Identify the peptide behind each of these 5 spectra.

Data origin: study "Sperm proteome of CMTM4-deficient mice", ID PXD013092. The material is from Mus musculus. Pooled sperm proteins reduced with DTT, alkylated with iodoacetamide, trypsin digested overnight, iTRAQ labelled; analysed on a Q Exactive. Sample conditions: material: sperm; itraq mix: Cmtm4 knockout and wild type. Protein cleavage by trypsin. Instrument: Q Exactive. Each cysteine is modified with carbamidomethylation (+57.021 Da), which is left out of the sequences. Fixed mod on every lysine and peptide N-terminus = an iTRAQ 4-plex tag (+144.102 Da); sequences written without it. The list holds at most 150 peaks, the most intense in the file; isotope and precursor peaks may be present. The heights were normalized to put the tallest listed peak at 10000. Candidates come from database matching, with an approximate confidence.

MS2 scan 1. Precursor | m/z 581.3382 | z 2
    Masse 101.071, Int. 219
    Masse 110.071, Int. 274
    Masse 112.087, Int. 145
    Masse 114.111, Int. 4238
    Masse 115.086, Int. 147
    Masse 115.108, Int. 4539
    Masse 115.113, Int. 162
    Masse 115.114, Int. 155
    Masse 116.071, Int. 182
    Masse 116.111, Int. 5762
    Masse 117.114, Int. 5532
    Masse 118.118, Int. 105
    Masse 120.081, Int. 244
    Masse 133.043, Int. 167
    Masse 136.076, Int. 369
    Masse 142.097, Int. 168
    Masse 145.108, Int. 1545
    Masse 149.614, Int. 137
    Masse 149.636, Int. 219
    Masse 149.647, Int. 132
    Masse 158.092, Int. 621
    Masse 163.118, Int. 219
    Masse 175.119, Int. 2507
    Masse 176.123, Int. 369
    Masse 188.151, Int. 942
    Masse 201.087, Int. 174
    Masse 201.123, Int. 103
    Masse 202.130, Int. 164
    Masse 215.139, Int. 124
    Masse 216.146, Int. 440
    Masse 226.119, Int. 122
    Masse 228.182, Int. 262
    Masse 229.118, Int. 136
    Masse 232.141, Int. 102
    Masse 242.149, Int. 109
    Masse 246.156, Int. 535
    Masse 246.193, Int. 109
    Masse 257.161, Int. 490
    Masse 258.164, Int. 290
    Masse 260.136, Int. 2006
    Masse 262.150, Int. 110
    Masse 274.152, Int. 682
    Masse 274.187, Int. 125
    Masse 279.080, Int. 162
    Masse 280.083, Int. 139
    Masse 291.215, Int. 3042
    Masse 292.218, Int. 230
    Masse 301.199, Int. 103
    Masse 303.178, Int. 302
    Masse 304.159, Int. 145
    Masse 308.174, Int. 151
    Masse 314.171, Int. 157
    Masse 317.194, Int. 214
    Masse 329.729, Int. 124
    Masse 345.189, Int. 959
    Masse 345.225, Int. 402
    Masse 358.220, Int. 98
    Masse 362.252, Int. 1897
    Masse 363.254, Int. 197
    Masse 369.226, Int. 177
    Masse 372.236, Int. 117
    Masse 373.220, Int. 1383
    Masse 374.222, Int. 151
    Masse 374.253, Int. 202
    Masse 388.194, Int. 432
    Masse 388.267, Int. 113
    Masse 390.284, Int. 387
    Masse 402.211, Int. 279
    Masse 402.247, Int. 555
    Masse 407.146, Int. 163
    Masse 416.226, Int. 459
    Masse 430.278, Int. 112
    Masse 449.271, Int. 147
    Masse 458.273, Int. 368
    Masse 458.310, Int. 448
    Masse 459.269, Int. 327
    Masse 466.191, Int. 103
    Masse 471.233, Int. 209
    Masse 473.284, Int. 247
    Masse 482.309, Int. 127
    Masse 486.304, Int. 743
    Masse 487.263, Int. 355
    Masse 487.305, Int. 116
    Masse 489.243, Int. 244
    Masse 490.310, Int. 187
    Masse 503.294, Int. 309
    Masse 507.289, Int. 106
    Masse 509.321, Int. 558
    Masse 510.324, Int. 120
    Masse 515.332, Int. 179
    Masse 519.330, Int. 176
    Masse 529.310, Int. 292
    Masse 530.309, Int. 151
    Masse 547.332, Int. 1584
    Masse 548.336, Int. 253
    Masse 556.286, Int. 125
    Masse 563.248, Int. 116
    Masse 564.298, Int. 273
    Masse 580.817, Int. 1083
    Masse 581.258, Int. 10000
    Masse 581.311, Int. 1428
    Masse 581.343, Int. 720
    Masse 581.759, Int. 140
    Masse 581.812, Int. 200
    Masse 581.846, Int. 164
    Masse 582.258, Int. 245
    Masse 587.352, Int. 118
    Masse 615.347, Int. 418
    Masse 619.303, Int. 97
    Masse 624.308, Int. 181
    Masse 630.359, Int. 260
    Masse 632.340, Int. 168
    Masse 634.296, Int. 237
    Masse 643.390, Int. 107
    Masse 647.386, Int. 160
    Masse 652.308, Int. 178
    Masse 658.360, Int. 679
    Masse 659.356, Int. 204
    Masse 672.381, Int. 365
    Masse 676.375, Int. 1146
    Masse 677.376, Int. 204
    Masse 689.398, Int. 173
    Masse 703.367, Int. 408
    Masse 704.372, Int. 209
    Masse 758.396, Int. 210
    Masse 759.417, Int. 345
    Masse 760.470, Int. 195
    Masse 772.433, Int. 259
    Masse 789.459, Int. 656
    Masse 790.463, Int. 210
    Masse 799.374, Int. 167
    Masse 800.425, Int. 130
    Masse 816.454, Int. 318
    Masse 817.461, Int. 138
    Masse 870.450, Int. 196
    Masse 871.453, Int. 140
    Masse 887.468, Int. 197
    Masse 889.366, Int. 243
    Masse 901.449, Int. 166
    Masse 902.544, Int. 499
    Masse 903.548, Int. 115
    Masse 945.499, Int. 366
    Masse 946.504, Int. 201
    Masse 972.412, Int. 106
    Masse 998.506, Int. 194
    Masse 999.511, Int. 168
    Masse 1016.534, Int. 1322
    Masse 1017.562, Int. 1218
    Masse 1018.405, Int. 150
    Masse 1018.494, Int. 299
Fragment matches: {"291.215": "y1", "362.252": "y2", "490.310": "y3", "547.332": "y4", "676.375": "y5", "789.459": "y6", "902.544": "y7", "260.136": "b1", "373.220": "b2", "486.304": "b3", "615.347": "b4", "800.425": "b6", "274.187": "y1-NH3", "473.284": "y3-NH3", "658.360": "y5-H2O", "772.433": "y6-NH3", "232.141": "a1", "345.225": "a2", "458.310": "a3", "587.352": "a4", "581.343": "parent 2+", "101.071": "imm. Q", "145.108": "whole tag", "114.111": "tag reporter", "115.108": "tag reporter", "115.113": "tag reporter", "115.114": "tag reporter", "116.111": "tag reporter", "117.114": "tag reporter", "118.118": "tag reporter iso1", "292.218": "y1 iso1", "363.254": "y2 iso1", "374.222": "b2 iso1", "487.305": "b3 iso1", "548.336": "y4 iso1", "581.846": "parent 2+ iso1", "677.376": "y5 iso1", "790.463": "y6 iso1", "903.548": "y7 iso1"}
Shortlist:
  DLLEGQAK (0.99)
Error: -2.3 ppm | Bonds covered: 7 of 7 | Measured neutral mass: 1160.662 Da

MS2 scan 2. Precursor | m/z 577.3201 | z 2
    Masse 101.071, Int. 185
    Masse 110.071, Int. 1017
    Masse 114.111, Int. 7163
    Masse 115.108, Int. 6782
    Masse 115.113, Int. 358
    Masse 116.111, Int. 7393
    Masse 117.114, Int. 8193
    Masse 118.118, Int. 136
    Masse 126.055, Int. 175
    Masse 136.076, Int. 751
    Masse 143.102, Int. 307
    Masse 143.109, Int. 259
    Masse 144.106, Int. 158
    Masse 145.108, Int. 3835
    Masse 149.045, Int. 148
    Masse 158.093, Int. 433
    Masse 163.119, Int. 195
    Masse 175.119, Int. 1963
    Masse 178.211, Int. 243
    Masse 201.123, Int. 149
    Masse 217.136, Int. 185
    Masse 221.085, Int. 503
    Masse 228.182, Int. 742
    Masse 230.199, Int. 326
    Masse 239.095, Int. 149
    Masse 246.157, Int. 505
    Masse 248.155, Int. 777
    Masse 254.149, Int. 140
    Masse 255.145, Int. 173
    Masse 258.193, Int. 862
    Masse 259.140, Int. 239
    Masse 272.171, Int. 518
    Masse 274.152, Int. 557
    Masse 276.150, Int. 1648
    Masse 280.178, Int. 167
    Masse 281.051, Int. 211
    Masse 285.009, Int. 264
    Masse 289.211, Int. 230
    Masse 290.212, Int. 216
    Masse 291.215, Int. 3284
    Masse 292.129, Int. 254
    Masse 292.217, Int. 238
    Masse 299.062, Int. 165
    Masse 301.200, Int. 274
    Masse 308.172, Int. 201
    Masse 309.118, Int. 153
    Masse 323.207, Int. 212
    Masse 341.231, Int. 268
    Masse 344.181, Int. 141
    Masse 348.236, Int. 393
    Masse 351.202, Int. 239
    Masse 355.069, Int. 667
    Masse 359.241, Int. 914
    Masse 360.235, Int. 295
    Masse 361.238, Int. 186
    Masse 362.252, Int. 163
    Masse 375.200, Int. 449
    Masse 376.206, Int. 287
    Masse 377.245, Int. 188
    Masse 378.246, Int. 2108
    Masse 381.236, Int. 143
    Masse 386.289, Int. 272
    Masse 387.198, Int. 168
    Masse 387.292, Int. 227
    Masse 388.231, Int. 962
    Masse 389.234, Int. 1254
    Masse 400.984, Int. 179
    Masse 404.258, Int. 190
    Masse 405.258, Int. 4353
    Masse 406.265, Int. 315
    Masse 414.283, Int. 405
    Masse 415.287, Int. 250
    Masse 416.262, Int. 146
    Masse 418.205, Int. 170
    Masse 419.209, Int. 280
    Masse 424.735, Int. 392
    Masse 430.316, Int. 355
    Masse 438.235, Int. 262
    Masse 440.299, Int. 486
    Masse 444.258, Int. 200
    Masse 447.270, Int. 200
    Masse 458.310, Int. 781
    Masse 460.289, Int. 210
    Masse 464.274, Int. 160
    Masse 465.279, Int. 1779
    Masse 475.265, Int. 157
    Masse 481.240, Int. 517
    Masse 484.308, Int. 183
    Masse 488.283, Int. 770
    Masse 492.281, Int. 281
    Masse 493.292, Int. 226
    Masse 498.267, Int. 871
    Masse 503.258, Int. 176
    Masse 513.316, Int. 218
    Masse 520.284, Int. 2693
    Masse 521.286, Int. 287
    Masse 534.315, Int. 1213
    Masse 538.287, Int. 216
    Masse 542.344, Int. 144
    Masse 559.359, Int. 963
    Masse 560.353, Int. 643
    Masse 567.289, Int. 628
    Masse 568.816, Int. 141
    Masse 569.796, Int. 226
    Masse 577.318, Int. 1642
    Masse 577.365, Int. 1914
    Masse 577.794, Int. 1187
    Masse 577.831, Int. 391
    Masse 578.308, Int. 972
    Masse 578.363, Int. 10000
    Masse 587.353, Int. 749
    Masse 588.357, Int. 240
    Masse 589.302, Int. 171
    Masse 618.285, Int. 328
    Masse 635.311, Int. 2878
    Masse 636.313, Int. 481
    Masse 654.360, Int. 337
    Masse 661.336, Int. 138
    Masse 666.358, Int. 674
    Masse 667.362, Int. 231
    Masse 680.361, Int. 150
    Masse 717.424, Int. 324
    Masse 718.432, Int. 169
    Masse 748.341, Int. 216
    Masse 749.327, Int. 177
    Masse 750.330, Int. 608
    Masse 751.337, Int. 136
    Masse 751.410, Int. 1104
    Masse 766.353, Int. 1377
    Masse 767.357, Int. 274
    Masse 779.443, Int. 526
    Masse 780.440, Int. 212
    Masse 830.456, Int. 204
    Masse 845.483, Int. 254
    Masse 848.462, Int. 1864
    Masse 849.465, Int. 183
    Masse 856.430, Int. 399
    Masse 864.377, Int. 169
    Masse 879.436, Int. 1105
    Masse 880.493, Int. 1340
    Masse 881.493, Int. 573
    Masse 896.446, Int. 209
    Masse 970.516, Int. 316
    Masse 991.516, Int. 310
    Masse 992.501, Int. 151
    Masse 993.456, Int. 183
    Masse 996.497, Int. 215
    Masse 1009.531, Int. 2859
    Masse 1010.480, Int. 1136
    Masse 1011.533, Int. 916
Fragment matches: {"175.119": "y1", "567.289": "y4", "666.358": "y5", "779.443": "y6", "880.493": "y7", "274.152": "b1", "375.200": "b2", "488.283": "b3", "587.353": "b4", "158.093": "y1-NH3", "259.140": "y2-NH3", "387.198": "y3-NH3", "246.157": "a1", "460.289": "a3", "559.359": "a4", "577.318": "parent 2+", "101.071": "imm. Q", "136.076": "imm. Y", "145.108": "whole tag", "114.111": "tag reporter", "115.108": "tag reporter", "115.113": "tag reporter", "116.111": "tag reporter", "117.114": "tag reporter", "118.118": "tag reporter iso1", "588.357": "b4 iso1", "667.362": "y5 iso1", "780.440": "y6 iso1", "881.493": "y7 iso1"}
Shortlist:
  ETLVYQTR (0.90)
Error: -0.4 ppm | Bonds covered: 5 of 7 | Measured neutral mass: 1152.626 Da

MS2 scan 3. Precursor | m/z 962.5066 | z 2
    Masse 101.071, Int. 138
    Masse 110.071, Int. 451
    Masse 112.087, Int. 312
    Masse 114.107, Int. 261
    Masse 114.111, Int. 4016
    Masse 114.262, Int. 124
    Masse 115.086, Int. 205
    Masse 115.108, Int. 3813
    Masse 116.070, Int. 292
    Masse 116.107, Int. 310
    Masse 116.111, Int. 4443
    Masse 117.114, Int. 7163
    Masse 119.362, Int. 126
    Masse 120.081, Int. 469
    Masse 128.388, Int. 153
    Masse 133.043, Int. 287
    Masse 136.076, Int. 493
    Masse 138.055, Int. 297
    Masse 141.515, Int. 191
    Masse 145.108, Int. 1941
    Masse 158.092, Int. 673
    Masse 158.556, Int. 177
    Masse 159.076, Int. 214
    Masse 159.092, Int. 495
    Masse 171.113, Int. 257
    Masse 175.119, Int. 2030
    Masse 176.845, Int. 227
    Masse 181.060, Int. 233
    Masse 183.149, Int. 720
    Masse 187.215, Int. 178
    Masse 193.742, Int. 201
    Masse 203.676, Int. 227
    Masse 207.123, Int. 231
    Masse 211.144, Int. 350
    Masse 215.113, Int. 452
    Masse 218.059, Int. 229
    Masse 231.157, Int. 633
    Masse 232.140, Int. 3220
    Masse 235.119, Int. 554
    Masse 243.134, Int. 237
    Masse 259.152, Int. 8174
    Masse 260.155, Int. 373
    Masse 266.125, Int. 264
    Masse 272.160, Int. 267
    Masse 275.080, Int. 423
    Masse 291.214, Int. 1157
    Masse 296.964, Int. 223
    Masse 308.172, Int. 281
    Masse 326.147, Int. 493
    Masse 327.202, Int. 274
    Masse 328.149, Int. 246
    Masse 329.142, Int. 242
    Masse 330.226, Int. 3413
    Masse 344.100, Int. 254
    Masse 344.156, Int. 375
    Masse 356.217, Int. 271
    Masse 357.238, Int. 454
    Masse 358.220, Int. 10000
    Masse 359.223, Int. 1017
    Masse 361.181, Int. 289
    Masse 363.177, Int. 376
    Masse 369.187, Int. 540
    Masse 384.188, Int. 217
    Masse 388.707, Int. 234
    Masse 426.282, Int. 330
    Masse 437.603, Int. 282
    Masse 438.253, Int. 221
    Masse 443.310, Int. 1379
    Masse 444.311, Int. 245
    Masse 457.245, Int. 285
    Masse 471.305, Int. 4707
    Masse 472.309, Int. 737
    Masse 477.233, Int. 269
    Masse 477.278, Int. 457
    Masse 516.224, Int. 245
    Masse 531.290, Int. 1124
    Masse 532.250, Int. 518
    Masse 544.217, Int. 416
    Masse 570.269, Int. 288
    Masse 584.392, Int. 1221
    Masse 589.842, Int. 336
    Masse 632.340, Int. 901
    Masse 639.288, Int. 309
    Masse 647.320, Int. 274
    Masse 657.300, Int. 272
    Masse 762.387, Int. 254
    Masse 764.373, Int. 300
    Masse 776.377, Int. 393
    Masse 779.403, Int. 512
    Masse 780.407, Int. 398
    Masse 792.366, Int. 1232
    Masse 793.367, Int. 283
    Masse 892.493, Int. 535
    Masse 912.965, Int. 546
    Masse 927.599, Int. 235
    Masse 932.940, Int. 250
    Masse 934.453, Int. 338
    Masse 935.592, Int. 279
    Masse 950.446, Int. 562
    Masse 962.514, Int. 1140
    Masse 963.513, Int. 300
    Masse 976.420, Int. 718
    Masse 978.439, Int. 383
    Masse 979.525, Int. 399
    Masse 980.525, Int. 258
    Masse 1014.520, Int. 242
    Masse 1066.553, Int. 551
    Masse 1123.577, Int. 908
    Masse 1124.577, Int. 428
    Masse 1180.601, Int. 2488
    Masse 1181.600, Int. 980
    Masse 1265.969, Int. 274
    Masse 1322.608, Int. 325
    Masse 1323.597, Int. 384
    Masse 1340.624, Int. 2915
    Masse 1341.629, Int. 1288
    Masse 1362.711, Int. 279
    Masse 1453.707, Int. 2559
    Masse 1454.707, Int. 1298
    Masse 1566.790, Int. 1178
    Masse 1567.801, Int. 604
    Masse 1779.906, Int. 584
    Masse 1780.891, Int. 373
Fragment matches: {"175.119": "y1", "232.140": "y2", "361.181": "y3", "531.290": "y5", "632.340": "y6", "779.403": "y7", "892.493": "y8", "979.525": "y9", "1066.553": "y10", "1123.577": "y11", "1180.601": "y12", "1340.624": "y13", "1453.707": "y14", "1566.790": "y15", "259.152": "b1", "358.220": "b2", "471.305": "b3", "584.392": "b4", "158.092": "y1-NH3", "215.113": "y2-NH3", "344.156": "y3-NH3", "457.245": "y4-NH3", "762.387": "y7-NH3", "1322.608": "y13-H2O", "1323.597": "y13-NH3", "1014.520": "b9-H2O", "231.157": "a1", "330.226": "a2", "443.310": "a3", "962.514": "parent 2+", "159.076": "internal TG", "171.113": "internal GL", "218.059": "internal CG", "243.134": "internal LE", "272.160": "internal TGL", "275.080": "internal CGG", "112.087": "imm. R-NH3", "120.081": "imm. F", "133.043": "imm. C(cam)", "145.108": "whole tag", "114.107": "tag reporter", "114.111": "tag reporter", "115.108": "tag reporter", "116.107": "tag reporter", "116.111": "tag reporter", "117.114": "tag reporter", "260.155": "b1 iso1", "359.223": "b2 iso1", "444.311": "a3 iso1", "472.309": "b3 iso1", "780.407": "y7 iso1", "980.525": "y9 iso1", "1124.577": "y11 iso1", "1181.600": "y12 iso1", "1341.629": "y13 iso1", "1454.707": "y14 iso1", "1567.801": "y15 iso1"}
Shortlist:
  NVILCGGSSLFTGLEGR (0.99)
Error: -1.0 ppm | Bonds covered: 15 of 16 | Measured neutral mass: 1922.999 Da

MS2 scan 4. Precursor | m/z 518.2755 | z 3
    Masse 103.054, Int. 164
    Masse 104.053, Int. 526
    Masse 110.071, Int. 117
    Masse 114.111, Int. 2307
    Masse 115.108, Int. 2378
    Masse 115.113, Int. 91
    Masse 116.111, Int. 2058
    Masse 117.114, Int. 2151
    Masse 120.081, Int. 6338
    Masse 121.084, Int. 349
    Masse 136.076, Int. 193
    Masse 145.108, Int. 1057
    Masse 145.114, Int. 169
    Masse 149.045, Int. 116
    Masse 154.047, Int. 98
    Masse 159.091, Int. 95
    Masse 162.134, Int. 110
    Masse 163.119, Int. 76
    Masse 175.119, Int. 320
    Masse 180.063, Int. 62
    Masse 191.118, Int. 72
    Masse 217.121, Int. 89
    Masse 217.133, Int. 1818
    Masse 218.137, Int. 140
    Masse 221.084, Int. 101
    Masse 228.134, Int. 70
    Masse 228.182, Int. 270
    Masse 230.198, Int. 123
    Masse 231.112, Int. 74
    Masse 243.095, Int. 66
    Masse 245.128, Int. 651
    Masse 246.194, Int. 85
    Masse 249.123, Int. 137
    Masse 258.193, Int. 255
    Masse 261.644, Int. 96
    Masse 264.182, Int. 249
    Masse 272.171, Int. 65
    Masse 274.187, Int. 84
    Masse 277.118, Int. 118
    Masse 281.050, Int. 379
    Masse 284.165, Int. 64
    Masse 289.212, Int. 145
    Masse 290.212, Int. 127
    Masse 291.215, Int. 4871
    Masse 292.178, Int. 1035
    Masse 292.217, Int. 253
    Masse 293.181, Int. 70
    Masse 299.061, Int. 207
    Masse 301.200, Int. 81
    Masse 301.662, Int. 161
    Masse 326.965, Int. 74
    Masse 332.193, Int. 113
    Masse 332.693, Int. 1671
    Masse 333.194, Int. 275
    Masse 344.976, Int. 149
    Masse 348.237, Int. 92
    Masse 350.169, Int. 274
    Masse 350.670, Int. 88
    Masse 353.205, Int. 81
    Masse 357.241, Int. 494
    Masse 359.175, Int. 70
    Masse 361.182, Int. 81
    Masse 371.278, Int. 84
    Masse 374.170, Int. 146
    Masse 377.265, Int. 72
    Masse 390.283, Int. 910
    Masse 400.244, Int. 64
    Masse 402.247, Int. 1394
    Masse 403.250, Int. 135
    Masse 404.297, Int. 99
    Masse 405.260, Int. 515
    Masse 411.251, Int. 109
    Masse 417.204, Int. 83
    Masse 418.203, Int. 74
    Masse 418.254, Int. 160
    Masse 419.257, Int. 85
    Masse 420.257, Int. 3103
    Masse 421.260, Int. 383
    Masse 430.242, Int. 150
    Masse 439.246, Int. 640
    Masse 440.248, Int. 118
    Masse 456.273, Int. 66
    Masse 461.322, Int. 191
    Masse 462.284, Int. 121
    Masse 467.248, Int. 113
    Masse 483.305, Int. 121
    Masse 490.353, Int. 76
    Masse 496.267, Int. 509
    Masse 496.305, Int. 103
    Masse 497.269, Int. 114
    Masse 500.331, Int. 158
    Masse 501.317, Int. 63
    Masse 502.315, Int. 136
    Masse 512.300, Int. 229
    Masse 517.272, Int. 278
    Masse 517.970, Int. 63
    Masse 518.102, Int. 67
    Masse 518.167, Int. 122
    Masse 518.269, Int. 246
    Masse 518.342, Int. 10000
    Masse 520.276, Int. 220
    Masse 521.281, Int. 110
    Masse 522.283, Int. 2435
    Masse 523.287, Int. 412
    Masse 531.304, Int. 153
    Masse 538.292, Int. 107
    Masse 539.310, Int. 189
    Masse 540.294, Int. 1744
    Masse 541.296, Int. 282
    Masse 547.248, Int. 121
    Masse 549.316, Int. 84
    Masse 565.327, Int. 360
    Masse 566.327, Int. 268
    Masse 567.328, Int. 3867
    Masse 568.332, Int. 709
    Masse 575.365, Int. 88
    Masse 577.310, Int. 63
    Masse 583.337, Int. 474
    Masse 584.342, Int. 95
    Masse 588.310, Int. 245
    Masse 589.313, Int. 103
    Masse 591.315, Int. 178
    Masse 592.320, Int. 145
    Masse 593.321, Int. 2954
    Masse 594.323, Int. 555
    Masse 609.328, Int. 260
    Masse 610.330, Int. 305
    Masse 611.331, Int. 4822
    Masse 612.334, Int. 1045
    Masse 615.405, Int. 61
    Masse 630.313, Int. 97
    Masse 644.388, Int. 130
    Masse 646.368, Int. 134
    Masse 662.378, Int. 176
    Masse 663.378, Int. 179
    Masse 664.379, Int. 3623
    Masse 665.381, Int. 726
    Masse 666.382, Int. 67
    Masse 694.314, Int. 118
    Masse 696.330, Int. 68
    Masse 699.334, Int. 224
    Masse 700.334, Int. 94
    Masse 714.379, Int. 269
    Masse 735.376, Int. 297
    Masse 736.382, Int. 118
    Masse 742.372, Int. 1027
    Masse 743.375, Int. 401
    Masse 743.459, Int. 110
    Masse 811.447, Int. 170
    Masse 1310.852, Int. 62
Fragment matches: {"291.215": "y1", "420.257": "y2", "567.328": "y3", "284.165": "y3 2+", "664.379": "y4", "332.693": "y4 2+", "811.447": "y5", "292.178": "b1", "439.246": "b2", "540.294": "b3", "611.331": "b4", "742.372": "b5", "274.187": "y1-NH3", "402.247": "y2-H2O", "549.316": "y3-H2O", "646.368": "y4-H2O", "522.283": "b3-H2O", "593.321": "b4-H2O", "264.182": "a1", "411.251": "a2", "512.300": "a3", "583.337": "a4", "714.379": "a5", "217.133": "internal FP-CO", "231.112": "internal FT-H2O", "245.128": "internal FP", "249.123": "internal FT", "277.118": "internal FE", "374.170": "internal PFE", "104.053": "imm. M", "120.081": "imm. F", "145.108": "whole tag", "114.111": "tag reporter", "115.108": "tag reporter", "115.113": "tag reporter", "116.111": "tag reporter", "117.114": "tag reporter", "121.084": "imm. F iso1", "218.137": "internal FP-CO iso1", "292.217": "y1 iso1", "293.181": "b1 iso1", "333.194": "y4 2+ iso1", "403.250": "y2-H2O iso1", "421.260": "y2 iso1", "440.248": "b2 iso1", "523.287": "b3-H2O iso1", "541.296": "b3 iso1", "568.332": "y3 iso1", "584.342": "a4 iso1", "594.323": "b4-H2O iso1", "612.334": "b4 iso1", "665.381": "y4 iso1", "666.382": "y4 iso2", "743.375": "b5 iso1"}
Shortlist:
  FFTAMFPFEK (0.99)
Error: +0.5 ppm | Bonds covered: 9 of 9 | Measured neutral mass: 1551.805 Da

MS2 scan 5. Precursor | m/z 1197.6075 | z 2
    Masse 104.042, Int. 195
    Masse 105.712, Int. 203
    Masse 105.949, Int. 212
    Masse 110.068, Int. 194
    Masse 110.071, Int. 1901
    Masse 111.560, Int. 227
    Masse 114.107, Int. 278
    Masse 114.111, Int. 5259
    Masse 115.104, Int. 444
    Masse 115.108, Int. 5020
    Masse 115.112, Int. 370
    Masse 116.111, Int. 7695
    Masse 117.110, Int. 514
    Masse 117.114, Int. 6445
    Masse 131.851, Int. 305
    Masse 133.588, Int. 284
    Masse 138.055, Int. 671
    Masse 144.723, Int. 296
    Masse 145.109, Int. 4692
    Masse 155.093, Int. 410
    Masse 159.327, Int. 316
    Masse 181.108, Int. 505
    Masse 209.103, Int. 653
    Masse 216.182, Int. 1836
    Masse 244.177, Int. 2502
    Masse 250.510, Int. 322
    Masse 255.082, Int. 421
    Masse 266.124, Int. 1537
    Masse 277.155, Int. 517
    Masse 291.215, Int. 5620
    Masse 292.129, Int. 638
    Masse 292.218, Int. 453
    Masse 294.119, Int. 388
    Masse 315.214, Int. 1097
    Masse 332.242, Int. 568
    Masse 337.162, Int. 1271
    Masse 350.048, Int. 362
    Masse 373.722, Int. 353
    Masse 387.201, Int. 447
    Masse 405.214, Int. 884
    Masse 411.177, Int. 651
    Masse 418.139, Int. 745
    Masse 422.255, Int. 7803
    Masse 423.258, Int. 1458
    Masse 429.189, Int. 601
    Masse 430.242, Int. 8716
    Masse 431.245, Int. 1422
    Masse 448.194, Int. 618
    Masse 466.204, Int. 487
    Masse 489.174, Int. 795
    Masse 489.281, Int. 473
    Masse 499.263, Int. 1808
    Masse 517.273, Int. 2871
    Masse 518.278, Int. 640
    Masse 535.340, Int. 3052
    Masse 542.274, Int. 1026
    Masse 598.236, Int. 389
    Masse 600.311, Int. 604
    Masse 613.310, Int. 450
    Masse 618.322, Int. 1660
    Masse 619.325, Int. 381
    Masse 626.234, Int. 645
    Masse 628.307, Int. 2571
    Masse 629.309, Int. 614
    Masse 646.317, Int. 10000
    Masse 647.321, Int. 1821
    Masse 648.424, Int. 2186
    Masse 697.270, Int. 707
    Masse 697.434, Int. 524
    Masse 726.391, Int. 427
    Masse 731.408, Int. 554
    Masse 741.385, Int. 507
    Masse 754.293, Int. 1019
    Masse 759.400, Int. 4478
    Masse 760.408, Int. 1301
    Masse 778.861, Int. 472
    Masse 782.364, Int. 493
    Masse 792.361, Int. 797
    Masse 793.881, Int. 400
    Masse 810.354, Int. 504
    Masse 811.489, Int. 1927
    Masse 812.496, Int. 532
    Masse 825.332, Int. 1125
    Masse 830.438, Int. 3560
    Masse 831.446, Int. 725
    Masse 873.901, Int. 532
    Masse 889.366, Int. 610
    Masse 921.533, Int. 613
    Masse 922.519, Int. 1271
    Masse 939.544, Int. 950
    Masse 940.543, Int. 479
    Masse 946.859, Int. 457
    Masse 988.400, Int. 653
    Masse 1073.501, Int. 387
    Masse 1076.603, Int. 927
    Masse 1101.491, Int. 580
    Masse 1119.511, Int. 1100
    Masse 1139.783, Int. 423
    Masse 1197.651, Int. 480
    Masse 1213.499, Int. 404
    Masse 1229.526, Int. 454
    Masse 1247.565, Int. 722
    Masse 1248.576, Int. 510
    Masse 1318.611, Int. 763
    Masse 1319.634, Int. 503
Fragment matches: {"291.215": "y1", "422.255": "y2", "535.340": "y3", "648.424": "y4", "811.489": "y5", "939.544": "y6", "1076.603": "y7", "244.177": "b1", "315.214": "b2", "430.242": "b3", "517.273": "b4", "646.317": "b5", "759.400": "b6", "830.438": "b7", "1119.511": "b9", "1247.565": "b10", "1318.611": "b11", "792.361": "b13 2+", "873.901": "b14 2+", "922.519": "y6-NH3", "499.263": "b4-H2O", "628.307": "b5-H2O", "741.385": "b6-H2O", "1101.491": "b9-H2O", "216.182": "a1", "489.281": "a4", "618.322": "a5", "731.408": "a6", "181.108": "internal AH-CO", "209.103": "internal AH", "266.124": "internal HQ", "277.155": "internal YL", "292.129": "internal QY", "337.162": "internal QAH", "405.214": "internal QYL", "418.139": "internal CEQ", "429.189": "internal HQY", "466.204": "internal EQAH", "489.174": "internal ACEQ", "542.274": "internal HQYL", "110.071": "imm. H", "145.109": "whole tag", "114.107": "tag reporter", "114.111": "tag reporter", "115.104": "tag reporter", "115.108": "tag reporter", "115.112": "tag reporter", "116.111": "tag reporter", "117.110": "tag reporter", "117.114": "tag reporter", "292.218": "y1 iso1", "423.258": "y2 iso1", "431.245": "b3 iso1", "518.278": "b4 iso1", "619.325": "a5 iso1", "629.309": "b5-H2O iso1", "647.321": "b5 iso1", "760.408": "b6 iso1", "812.496": "y5 iso1", "831.446": "b7 iso1", "940.543": "y6 iso1", "1248.576": "b10 iso1"}
Shortlist:
  VADSELACEQAHQYLIMK (0.99)
Error: +1.7 ppm | Bonds covered: 16 of 17 | Measured neutral mass: 2393.200 Da